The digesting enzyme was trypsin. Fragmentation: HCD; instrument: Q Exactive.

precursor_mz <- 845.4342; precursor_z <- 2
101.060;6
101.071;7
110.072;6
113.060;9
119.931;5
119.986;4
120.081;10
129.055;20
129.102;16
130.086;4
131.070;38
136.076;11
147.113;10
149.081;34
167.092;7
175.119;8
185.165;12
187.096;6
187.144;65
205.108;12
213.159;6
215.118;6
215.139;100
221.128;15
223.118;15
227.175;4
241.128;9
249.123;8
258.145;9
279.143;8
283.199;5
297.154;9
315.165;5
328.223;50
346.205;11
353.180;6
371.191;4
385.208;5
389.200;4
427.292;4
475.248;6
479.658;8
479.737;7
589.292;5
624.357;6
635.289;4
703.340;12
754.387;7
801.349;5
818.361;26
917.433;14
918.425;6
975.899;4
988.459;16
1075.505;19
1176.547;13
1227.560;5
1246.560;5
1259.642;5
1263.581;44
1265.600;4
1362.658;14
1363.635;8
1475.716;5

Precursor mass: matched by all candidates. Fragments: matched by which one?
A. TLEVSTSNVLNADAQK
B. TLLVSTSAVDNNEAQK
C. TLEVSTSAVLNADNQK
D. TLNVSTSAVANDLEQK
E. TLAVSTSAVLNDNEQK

B = TLLVSTSAVDNNEAQK.

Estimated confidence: 0.99
Marked peaks: 101.071 immonium Q; 129.102 y1-18; 130.086 y1-17; 147.113 y1; 185.165 int(LV-28); 187.144 a2; 213.159 int(LV); 215.139 b2; 227.175 int(LL); 258.145 y2-17; 328.223 b3; 346.205 y3; 427.292 b4; 475.248 y4; 589.292 y5; 703.340 y6; 818.361 y7; 917.433 y8; 988.459 y9; 1075.505 y10; 1176.547 y11; 1246.560 y12-17; 1263.581 y12; 1362.658 y13; 1475.716 y14